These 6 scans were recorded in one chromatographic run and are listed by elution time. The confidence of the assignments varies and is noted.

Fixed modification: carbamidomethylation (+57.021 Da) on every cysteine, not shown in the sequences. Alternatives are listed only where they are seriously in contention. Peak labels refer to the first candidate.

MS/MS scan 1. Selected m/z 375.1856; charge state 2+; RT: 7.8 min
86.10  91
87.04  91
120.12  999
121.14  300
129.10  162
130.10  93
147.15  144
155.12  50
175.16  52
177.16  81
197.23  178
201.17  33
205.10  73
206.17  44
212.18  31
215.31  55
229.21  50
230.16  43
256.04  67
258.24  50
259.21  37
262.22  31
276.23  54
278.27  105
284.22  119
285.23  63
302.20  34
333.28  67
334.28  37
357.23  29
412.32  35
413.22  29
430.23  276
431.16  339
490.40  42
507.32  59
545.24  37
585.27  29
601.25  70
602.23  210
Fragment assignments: none
Rank 1: none found
Precursor neutral mass: 748.357 Da

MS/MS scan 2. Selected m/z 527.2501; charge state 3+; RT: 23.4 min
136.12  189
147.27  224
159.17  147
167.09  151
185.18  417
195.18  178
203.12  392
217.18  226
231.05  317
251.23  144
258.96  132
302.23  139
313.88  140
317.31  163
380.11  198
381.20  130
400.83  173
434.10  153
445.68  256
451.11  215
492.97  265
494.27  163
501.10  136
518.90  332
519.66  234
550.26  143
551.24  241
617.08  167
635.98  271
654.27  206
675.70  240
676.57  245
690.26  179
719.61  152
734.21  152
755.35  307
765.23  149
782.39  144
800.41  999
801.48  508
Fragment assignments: y3^2 at 159.17, a2 at 203.12, b2 at 231.05, b3 at 302.23, y3 at 317.31, y7^2 at 400.83, y9^2 at 518.90, y12^2 at 675.70, y7 at 800.41, y7 M+1 at 801.48
Rank 1: DDAEIHVPEEQAAR
Chance of being right: 0.55
Lower-ranked matches: other 0.45
Precursor neutral mass: 1578.728 Da

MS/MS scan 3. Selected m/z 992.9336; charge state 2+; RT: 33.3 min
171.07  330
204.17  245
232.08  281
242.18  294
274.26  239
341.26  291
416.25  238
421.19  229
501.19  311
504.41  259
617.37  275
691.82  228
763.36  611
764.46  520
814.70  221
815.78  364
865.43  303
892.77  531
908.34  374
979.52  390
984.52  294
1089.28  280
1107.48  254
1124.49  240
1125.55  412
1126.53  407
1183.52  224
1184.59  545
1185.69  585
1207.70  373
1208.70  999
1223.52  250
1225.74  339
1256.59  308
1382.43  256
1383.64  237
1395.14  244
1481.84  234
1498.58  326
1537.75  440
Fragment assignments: a2 at 204.17, b2 at 232.08, y2-H2O at 242.18, y6 at 763.36, y10 at 1207.70
Rank 1: ACTGDSWTQNTPNEYIK
Chance of being right: 0.60
Lower-ranked matches: other 0.40
Precursor neutral mass: 1983.853 Da

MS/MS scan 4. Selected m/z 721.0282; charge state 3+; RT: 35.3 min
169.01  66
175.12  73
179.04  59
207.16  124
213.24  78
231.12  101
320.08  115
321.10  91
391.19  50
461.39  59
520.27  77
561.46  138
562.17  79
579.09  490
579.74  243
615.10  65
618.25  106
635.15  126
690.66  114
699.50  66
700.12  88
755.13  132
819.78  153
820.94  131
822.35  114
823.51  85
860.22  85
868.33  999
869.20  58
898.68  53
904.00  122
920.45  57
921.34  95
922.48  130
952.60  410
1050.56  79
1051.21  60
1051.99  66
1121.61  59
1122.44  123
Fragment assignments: y1 at 175.12, a2 at 231.12, y9^2 at 561.46, y14^3 at 579.09, y16^3 or b6-H2O at 635.15, y11^2 at 690.66, y12^2 at 755.13, y13^2 at 819.78, y14^2 at 868.33, b16-H2O^2 at 920.45, y9 at 1121.61
Rank 1: EEPAPEEEEPLLLQRPER
Chance of being right: 0.85
Lower-ranked matches: other 0.15
Modified residues: none | Precursor error: -3.3 ppm | Explained intensity: 45% | Bonds covered: 6 of 17 | Precursor neutral mass: 2160.063 Da

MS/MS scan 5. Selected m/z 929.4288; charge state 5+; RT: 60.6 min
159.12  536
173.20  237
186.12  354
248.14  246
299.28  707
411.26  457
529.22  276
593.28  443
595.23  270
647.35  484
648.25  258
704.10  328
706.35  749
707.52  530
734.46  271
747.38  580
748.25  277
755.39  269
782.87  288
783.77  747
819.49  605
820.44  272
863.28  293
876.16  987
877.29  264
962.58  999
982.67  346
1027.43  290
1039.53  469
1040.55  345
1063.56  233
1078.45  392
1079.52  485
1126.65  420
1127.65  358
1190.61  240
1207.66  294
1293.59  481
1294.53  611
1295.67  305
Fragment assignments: none
Rank 1: no reliable match
Precursor neutral mass: 4642.108 Da

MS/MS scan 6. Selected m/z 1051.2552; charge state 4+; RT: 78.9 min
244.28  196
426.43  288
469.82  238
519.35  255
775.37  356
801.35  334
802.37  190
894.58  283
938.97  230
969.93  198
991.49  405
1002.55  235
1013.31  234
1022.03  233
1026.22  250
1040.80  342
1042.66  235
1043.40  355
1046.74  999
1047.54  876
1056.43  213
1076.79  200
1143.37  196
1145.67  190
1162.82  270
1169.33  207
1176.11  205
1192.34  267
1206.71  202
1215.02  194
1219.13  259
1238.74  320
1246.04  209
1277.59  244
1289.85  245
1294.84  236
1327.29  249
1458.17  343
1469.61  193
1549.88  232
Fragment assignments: none
Rank 1: no reliable match
Precursor neutral mass: 4200.992 Da

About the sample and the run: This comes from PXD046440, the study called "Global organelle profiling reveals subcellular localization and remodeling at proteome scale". Species listed for the study: Homo sapiens and Human coronavirus OC43. The sample: strain: HEK293; material: cells. Proteins were digested with trypsin. Recorded with HCD fragmentation (instrument: Orbitrap Fusion Lumos). Low-resolution MS/MS; allow 0.5 m/z on fragment masses.